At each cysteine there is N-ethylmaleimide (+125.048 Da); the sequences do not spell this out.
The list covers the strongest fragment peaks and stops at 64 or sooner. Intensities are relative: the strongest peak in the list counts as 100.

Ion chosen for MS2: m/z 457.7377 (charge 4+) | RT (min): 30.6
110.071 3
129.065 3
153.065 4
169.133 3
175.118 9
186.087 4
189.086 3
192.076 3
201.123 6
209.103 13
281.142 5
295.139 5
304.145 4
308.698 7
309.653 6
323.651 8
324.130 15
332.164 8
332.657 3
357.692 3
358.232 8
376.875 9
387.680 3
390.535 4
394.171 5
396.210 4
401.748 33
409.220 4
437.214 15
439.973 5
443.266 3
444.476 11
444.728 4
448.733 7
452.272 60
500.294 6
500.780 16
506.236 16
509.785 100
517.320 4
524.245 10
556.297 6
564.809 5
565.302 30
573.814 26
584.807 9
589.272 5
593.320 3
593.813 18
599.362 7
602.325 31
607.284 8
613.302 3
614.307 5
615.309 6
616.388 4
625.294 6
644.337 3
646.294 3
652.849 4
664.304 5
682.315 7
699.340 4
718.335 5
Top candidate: AHDLSTGQDTSVVSVRR
Probability correct: 99%
Alternatives: -
Modified residues: none; Molecular formula: C74H126N26O28; Monoisotopic mass: 1826.9235 Da; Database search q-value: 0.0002; Precursor neutral mass: 1826.922 Da; Order not fixed by the main ion series: A1-H2, S14-R16
Fragment ions: immonium H 110.071, y1 175.118, internal GQ 186.087, internal ST 189.086, internal LS 201.123, b2 209.103, b6-18^2+ 304.145, y5^2+ 308.698, b3 324.130, b7-18^2+ 332.657, y6^2+ 358.232, y7^2+ 401.748, a4 409.220, b4 437.214, y8-18^2+ 443.266, y8^2+ 452.272, y4-17 500.294, y9-18^2+ 500.780, b5-18 506.236, y9^2+ 509.785, y4 517.320, b5 524.245, y10-18^2+ 564.809, y10-17^2+ 565.302, y10^2+ 573.814, y11-18^2+ 593.320, y11-17^2+ 593.813, y5-17 599.362, y11^2+ 602.325, b6-18 607.284, y5 616.388, b6 625.294, y12-17^2+ 644.337, y12^2+ 652.849, b7-18 664.304, b7 682.315

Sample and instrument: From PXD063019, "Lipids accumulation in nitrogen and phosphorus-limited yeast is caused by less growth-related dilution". Species in the dataset: Yarrowia lipolytica and Rhodotorula toruloides. Sample details: strain: IFO0880; material: cells; method: label-free data-dependent acquisition, Orbitrap Fusion Lumos. Proteins were subjected to digestion with trypsin. Ions fragmented via HCD.